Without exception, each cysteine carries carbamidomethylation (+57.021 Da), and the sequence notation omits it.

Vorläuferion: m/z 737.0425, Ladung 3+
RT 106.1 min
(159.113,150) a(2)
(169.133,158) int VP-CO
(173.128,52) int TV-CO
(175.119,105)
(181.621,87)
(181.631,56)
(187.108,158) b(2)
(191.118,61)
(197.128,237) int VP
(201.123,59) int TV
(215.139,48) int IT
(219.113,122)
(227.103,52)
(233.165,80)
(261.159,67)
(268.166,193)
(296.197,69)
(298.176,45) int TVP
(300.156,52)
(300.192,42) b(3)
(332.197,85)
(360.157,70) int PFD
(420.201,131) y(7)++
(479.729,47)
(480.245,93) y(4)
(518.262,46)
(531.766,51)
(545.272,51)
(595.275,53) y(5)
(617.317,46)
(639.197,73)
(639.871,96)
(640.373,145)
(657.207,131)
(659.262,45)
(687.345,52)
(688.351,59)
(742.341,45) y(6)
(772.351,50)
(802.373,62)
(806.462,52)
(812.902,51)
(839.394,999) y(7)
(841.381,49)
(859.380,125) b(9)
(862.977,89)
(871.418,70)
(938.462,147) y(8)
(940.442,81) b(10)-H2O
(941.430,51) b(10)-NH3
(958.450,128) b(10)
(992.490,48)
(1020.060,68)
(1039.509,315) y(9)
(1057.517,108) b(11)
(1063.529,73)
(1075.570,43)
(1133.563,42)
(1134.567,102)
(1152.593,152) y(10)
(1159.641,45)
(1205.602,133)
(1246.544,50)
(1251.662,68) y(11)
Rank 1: SVLGSDANDVVITVPFDFGEK
Probability correct: 99%
PTMs: none | Elemental formula: C99H153N23O34 | Calculated mass: 2208.0950 Da | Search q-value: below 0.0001 | Taxon: Cricetulus griseus | Observed mass: 2208.106 Da

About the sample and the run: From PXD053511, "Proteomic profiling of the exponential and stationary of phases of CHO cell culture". Taxonomy: Cricetulus griseus. Protein cleavage by trypsin. Note that the data were acquired on Orbitrap Eclipse with HCD fragmentation.